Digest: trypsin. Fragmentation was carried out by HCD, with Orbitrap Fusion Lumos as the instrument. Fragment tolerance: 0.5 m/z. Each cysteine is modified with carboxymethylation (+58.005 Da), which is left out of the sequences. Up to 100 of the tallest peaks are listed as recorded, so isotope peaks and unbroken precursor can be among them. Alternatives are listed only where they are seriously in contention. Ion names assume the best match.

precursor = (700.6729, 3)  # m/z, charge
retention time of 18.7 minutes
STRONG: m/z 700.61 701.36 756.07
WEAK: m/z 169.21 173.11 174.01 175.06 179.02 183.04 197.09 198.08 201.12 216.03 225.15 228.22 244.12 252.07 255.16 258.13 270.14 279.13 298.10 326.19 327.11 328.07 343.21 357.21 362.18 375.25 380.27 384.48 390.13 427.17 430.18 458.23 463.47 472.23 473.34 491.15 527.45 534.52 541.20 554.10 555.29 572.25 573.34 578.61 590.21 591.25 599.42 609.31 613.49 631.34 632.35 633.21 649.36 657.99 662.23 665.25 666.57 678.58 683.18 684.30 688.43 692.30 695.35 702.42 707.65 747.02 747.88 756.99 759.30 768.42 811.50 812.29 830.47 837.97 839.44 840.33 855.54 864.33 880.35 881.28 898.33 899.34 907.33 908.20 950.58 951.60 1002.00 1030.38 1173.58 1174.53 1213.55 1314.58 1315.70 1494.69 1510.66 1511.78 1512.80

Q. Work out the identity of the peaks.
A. 362.18 (y3) | 631.34 (y6) | 839.44 (y8) | 1213.55 (y11) | 1314.58 (y12) | 472.23 (y13^3+) | 1510.66 (y14) | 756.07 (y14^2+) | 950.58 (y18^2+) | 201.12 (b2) | 375.25 (b4) | 590.21 (b6) | 747.02 (y14-H2O^2+) | 270.14 (b3-H2O) | 357.21 (b4-H2O) | 572.25 (b6-H2O) | 173.11 (a2) | 632.35 (y6 iso1) | 840.33 (y8 iso1) | 1315.70 (y12 iso1) | 1511.78 (y14 iso1)

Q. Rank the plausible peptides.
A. VTSSSQPVTCNVAHPATNTK, 0.99

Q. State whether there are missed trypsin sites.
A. No.